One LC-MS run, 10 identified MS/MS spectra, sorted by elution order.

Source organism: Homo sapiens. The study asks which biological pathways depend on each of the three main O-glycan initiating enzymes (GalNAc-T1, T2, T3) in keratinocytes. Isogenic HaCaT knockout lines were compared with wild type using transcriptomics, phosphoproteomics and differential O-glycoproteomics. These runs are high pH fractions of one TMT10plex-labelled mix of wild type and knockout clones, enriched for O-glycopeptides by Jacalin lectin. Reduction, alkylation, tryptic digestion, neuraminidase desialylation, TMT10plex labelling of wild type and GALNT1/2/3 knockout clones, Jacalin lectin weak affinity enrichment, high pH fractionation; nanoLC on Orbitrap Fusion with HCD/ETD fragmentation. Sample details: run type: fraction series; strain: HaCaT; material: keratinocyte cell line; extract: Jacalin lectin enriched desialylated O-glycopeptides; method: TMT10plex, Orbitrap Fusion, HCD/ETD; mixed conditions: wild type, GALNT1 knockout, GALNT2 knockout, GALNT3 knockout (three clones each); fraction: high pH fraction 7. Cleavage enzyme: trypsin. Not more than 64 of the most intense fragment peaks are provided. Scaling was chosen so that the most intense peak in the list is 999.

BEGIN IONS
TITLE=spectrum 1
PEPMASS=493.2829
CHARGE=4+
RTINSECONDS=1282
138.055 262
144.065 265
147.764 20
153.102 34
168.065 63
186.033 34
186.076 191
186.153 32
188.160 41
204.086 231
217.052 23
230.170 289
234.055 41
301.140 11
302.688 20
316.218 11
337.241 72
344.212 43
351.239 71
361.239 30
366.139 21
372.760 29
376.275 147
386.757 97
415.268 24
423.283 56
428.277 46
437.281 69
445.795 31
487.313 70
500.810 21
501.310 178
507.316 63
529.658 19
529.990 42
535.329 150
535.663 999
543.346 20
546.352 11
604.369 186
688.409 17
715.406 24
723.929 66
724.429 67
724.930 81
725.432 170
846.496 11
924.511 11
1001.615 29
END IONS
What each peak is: 535.663 = Y0 3+, 230.170 = cleaved tag, 144.065 = HexNAc fragment, 138.055 = HexNAc fragment, 204.086 = HexNAc, 186.076 = HexNAc-H2O, 604.369 = y3, 501.310 = b5 2+, 376.275 = y1, 386.757 = b3 2+, 351.239 = b2 2+, 437.281 = b4 2+, 507.316 = y2, 168.065 = HexNAc-2H2O, 428.277 = b4-H2O 2+, 344.212 = b1, 1001.615 = b5, 715.406 = y4-NH3, 366.139 = HexHexNAc, 302.688 = y3 2+, 316.218 = a1
Potential peptides:
1) [TMT6plex]-NK[TMT6plex]AT[Glycan:O-HexNAc1Hex1]QPMK[TMT6plex] - 0.90

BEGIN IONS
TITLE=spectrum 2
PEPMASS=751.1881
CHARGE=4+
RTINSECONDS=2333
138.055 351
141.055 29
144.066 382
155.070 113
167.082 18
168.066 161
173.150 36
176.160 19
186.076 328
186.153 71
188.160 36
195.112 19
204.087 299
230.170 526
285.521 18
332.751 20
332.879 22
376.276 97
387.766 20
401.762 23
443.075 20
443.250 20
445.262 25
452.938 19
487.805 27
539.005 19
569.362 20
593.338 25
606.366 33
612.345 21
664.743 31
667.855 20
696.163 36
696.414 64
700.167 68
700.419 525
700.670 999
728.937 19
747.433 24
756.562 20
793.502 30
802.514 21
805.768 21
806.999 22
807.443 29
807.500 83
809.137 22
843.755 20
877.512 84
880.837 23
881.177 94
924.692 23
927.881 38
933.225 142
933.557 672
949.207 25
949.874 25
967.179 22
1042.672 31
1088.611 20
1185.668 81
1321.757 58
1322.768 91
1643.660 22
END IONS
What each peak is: 700.670 = Y0 4+ 13C, 933.557 = Y0 3+, 230.170 = cleaved tag, 700.419 = Y0 4+, 144.066 = HexNAc fragment, 138.055 = HexNAc fragment, 186.076 = HexNAc-H2O, 204.087 = HexNAc, 168.066 = HexNAc-2H2O, 376.276 = y1, 877.512 = y12 2+, 807.500 = b9 2+, 1185.668 = y9, 606.366 = y3, 664.743 = b13 3+, 807.443 = y5, 487.805 = b5 2+, 445.262 = b2, 593.338 = y9 2+, 401.762 = b3 2+, 802.514 = b3, 569.362 = int PNK[TMT6plex], 1088.611 = y8, 195.112 = int PP
Potential peptides:
1) [TMT6plex]-SQK[TMT6plex]ATAPNK[TMT6plex]PPALSNTEK[TMT6plex], carrying O-linked sugar of composition HexNAc1 (+203.079 Da) at an undetermined site - 0.90

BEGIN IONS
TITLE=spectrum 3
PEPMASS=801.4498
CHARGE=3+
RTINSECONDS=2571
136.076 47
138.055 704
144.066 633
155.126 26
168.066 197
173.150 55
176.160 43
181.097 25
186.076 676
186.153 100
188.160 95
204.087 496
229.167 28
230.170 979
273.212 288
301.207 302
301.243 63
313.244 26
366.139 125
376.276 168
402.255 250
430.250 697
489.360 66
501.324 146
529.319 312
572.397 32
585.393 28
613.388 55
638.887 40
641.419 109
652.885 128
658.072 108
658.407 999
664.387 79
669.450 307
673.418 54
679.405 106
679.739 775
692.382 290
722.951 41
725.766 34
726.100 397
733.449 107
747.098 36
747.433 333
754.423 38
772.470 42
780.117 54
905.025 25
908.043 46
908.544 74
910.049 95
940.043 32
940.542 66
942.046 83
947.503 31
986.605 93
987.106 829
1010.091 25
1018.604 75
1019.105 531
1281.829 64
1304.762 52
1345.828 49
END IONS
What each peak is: 230.170 = cleaved tag, 679.739 = Y0 3+, 138.055 = HexNAc fragment, 430.250 = b2, 186.076 = HexNAc-H2O, 144.066 = HexNAc fragment, 1019.105 = Y0 2+, 204.087 = HexNAc, 747.433 = Y1 3+, 529.319 = b3, 669.450 = y4-CH4SO, 301.207 = b1, 692.382 = b4, 273.212 = a1, 402.255 = a2, 168.066 = HexNAc-2H2O, 376.276 = y1, 501.324 = a3, 652.885 = b8 2+, 366.139 = HexHexNAc, 641.419 = y8-CH4SO 2+, 733.449 = y4, 664.387 = a4, 489.360 = y2, 1281.829 = y8-CH4SO, 613.388 = int PSAK[TMT6plex], 673.418 = y8 2+, 780.117 = precursor-CH4SO 3+, 1304.762 = b8, 1345.828 = y8, 136.076 = immonium Y, 572.397 = y3-CH4SO, 947.503 = b7
Potential peptides:
1) [TMT6plex]-AEVYPS[Glycan:O-HexNAc1Hex1]AK[TMT6plex]PM[Oxidation]IK[TMT6plex] - 0.90

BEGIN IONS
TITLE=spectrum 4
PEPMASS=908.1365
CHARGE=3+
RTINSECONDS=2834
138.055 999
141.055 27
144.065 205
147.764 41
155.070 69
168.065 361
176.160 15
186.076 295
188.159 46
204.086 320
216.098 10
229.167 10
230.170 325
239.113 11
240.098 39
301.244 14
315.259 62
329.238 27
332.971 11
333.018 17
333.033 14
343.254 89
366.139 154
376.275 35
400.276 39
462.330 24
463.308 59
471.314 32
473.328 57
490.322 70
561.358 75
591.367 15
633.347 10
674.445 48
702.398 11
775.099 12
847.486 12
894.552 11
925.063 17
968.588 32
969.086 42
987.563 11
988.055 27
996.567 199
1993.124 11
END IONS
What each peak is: 138.055 = HexNAc fragment, 168.065 = HexNAc-2H2O, 230.170 = cleaved tag, 204.086 = HexNAc, 186.076 = HexNAc-H2O, 144.065 = HexNAc fragment, 996.567 = Y0 2+, 366.139 = HexHexNAc, 343.254 = b1, 561.358 = b3, 490.322 = b2, 315.259 = a1, 463.308 = y2, 674.445 = b4, 376.275 = y1, 462.330 = a2, 591.367 = y3, 847.486 = y5, 702.398 = y4-NH3, 216.098 = int SQ
Potential peptides:
1) [TMT6plex]-IFAISQQQQQQSK[TMT6plex] + O-linked sugar of composition HexNAc2Hex2 (+730.264 Da) (site open) - 0.90

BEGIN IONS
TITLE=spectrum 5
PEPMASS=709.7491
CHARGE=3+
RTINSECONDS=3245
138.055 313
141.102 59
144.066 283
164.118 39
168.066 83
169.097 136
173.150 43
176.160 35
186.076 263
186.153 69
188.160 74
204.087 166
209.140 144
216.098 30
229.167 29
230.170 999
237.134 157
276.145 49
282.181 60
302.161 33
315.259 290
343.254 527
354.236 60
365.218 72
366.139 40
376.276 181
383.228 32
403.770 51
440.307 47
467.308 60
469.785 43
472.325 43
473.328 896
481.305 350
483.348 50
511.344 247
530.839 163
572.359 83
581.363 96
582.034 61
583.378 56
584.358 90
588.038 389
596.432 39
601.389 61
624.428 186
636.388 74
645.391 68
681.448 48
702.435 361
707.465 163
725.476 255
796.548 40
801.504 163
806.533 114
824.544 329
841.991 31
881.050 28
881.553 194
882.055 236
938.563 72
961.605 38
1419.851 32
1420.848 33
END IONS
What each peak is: 230.170 = cleaved tag, 473.328 = y2, 343.254 = b1, 588.038 = Y0 3+, 702.435 = y4, 481.305 = b7 2+, 824.544 = b6, 138.055 = HexNAc fragment, 315.259 = a1, 144.066 = HexNAc fragment, 186.076 = HexNAc-H2O, 725.476 = b5, 511.344 = b3, 882.055 = Y0 2+ 13C, 881.553 = Y0 2+, 624.428 = b4, 376.276 = y1, 204.087 = HexNAc, 707.465 = b5-H2O, 530.839 = b8 2+, 801.504 = y5, 237.134 = int VH, 209.140 = int VH-CO, 169.097 = int PA, 806.533 = b6-H2O, 581.363 = b9 2+, 584.358 = y3-NH3, 572.359 = b9-H2O 2+, 168.066 = HexNAc-2H2O, 636.388 = b10-H2O 2+, 938.563 = y6, 645.391 = b10 2+, 601.389 = y3, 282.181 = int PAL, 141.102 = int PA-CO, 583.378 = y3-H2O, 483.348 = a3, 440.307 = b2, 469.785 = y6 2+, 366.139 = HexHexNAc, 796.548 = a6, 596.432 = a4, 961.605 = b7, 1420.848 = y11 13C, 1419.851 = y11, 383.228 = int PALT
Potential peptides:
1) [TMT6plex]-LPALTVHVTQPK[TMT6plex] + O-linked sugar of composition HexNAc1Hex1 (+365.132 Da) (site open) - 0.90

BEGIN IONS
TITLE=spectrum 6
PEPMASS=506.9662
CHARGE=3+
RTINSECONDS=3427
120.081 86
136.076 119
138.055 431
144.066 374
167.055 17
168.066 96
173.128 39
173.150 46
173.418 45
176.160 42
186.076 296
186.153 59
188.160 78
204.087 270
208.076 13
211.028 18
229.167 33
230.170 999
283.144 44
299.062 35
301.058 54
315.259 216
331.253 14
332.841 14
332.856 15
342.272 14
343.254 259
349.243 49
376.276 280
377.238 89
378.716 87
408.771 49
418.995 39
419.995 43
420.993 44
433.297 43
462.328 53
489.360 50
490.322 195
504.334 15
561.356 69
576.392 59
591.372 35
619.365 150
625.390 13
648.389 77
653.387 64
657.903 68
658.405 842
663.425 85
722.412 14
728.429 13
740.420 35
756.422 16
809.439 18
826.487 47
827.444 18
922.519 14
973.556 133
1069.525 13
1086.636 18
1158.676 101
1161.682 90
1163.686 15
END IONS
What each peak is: 230.170 = cleaved tag, 658.405 = Y0 2+, 138.055 = HexNAc fragment, 144.066 = HexNAc fragment, 186.076 = HexNAc-H2O, 376.276 = y1, 204.087 = HexNAc, 343.254 = b1, 315.259 = a1, 490.322 = b2, 973.556 = y6, 136.076 = immonium Y, 168.066 = HexNAc-2H2O, 120.081 = immonium F, 663.425 = y4, 653.387 = b3, 576.392 = y3, 462.328 = a2, 489.360 = y2, 826.487 = y5, 740.420 = b4, 809.439 = b5-H2O, 827.444 = b5, 722.412 = b4-H2O, 922.519 = b6-H2O, 625.390 = a3
Potential peptides:
1) [TMT6plex]-IFYSSIK[TMT6plex] + O-linked sugar of composition HexNAc1 (+203.079 Da) (site open) - 0.90

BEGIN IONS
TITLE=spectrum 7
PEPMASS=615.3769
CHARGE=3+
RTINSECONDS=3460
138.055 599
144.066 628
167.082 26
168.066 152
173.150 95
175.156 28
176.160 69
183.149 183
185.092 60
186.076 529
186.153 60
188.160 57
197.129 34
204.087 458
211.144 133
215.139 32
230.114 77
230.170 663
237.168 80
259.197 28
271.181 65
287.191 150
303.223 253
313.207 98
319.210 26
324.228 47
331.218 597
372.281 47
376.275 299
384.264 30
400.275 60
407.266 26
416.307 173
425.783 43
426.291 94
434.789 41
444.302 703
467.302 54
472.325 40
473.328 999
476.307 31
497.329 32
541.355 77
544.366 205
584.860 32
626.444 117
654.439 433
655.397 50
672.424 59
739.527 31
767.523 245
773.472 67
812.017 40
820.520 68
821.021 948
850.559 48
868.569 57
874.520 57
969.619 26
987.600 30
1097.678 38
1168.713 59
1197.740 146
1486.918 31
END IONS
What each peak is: 473.328 = y2, 821.021 = Y0 2+, 444.302 = b2, 230.170 = cleaved tag, 144.066 = HexNAc fragment, 138.055 = HexNAc fragment, 331.218 = b1, 186.076 = HexNAc-H2O, 204.087 = HexNAc, 654.439 = b4, 376.275 = y1, 303.223 = a1, 767.523 = b5, 544.366 = y3, 183.149 = int LP-CO, 416.307 = a2, 168.066 = HexNAc-2H2O, 1197.740 = y9, 211.144 = int LP, 626.444 = a4, 426.291 = b2-H2O, 237.168 = y2 2+, 230.114 = int TQ, 541.355 = b3, 773.472 = y5, 672.424 = y4, 1168.713 = b9, 874.520 = y6, 868.569 = b6, 655.397 = y4-NH3, 850.559 = b6-H2O, 324.228 = int LPI, 1097.678 = b8, 197.129 = int LT-H2O, 215.139 = int LT, 739.527 = a5, 987.600 = y7, 969.619 = b7
Potential peptides:
1) [TMT6plex]-TLPILTTQAPK[TMT6plex] and O-linked sugar of composition HexNAc1 (+203.079 Da), position not fixed by the fragments - 0.90

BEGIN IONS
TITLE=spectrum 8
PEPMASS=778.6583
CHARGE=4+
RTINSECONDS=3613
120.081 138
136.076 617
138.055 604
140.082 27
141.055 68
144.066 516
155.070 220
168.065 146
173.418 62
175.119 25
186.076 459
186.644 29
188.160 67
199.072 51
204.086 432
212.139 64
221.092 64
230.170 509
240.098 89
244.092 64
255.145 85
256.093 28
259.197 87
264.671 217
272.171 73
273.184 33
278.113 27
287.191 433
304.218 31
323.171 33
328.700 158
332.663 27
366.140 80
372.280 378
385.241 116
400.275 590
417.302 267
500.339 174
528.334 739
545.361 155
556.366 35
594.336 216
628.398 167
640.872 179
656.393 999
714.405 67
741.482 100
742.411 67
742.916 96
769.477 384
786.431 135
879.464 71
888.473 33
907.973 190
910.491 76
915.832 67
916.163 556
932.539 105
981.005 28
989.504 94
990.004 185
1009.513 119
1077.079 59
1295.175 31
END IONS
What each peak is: 656.393 = b4, 528.334 = b3, 136.076 = immonium Y, 138.055 = HexNAc fragment, 400.275 = b2, 916.163 = Y0 3+, 144.066 = HexNAc fragment, 230.170 = cleaved tag, 186.076 = HexNAc-H2O, 287.191 = b1, 204.086 = HexNAc, 769.477 = b5, 372.280 = a2, 594.336 = y5, 907.973 = y15 2+, 990.004 = y16 2+ 13C, 640.872 = y9 2+, 500.339 = a3, 628.398 = a4, 168.065 = HexNAc-2H2O, 120.081 = immonium F, 786.431 = y12 2+, 932.539 = b6, 741.482 = a5, 742.916 = y11 2+, 989.504 = y16 2+, 259.197 = a1, 255.145 = y2-NH3, 366.140 = HexHexNAc, 272.171 = y2, 879.464 = y14 2+, 714.405 = y10 2+, 244.092 = int GGE, 221.092 = int YG, 1077.079 = b16 2+, 556.366 = int PTK[TMT6plex], 323.171 = int PPQ, 278.113 = int YGG, 175.119 = y1
Potential peptides:
1) [TMT6plex]-GIQQLYGGESGFPTK[TMT6plex]MPPQPR with O-linked sugar of composition HexNAc1Hex1 (+365.132 Da); the site is not settled - 0.90

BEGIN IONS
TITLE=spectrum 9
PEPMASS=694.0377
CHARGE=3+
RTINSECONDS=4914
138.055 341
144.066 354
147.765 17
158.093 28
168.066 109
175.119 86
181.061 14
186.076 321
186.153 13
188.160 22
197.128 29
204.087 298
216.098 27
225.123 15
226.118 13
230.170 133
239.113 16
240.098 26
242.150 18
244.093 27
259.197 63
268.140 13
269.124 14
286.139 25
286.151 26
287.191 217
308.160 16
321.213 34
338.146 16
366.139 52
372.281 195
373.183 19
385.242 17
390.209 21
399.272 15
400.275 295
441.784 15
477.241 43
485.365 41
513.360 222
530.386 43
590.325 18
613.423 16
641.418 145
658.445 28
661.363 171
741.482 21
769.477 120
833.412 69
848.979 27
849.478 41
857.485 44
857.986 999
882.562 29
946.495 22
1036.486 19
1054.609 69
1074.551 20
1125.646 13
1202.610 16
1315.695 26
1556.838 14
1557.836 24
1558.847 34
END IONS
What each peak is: 857.986 = Y0 2+, 144.066 = HexNAc fragment, 138.055 = HexNAc fragment, 186.076 = HexNAc-H2O, 204.087 = HexNAc, 400.275 = b2, 513.360 = b3, 287.191 = b1, 372.281 = a2, 661.363 = y6, 641.418 = b4, 230.170 = cleaved tag, 769.477 = b5, 168.066 = HexNAc-2H2O, 175.119 = y1, 1054.609 = b8, 833.412 = y8, 259.197 = a1, 366.139 = HexHexNAc, 477.241 = y4, 485.365 = a3, 882.562 = b6, 158.093 = y1-NH3, 216.098 = int SQ, 244.093 = int GDA, 286.151 = y2-NH3, 1315.695 = y12, 286.139 = int IGD, 946.495 = y9, 390.209 = y3, 741.482 = a5, 1074.551 = y10, 373.183 = y3-NH3, 242.150 = int LQ, 590.325 = y5, 613.423 = a4, 1202.610 = y11, 1125.646 = b9
Potential peptides:
1) [TMT6plex]-GLLQQIGDALSSQR with O-linked sugar of composition HexNAc1Hex1 (+365.132 Da) (unlocalised) - 0.90

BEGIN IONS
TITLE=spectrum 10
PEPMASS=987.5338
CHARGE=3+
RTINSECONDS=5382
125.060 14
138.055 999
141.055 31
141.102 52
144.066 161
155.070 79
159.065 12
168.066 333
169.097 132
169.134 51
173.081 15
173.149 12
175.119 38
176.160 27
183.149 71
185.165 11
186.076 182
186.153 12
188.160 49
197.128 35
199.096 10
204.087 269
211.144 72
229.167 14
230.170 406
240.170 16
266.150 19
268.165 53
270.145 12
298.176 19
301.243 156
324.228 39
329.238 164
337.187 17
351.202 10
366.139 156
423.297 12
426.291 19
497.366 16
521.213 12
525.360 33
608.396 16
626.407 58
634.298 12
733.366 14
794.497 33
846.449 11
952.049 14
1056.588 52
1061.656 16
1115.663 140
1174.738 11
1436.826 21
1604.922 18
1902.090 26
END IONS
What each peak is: 138.055 = HexNAc fragment, 230.170 = cleaved tag, 168.066 = HexNAc-2H2O, 204.087 = HexNAc, 186.076 = HexNAc-H2O, 329.238 = b1, 144.066 = HexNAc fragment, 366.139 = HexHexNAc, 301.243 = a1, 1115.663 = Y0 2+, 169.097 = int PA, 211.144 = int IP, 183.149 = int IP-CO, 626.407 = b4, 268.165 = int PAV, 141.102 = int PA-CO, 1056.588 = y9, 169.134 = int PV-CO, 324.228 = int IPI, 175.119 = y1, 197.128 = int PV, 525.360 = b3, 794.497 = b6, 1902.090 = y18, 1436.826 = y13, 266.150 = int PAP, 298.176 = int PVT, 426.291 = b2, 1604.922 = y15, 337.187 = int PAPA, 608.396 = b4-H2O, 1061.656 = b9, 497.366 = a3, 733.366 = y6, 423.297 = int VIPI, 270.145 = int TPA, 634.298 = y5, 521.213 = y4, 846.449 = y7, 1174.738 = b10
Potential peptides:
1) [TMT6plex]-VPVT[Glycan:O-HexNAc2Hex2]PAPAVIPILVIAC[Carbamidomethyl]DR - 0.90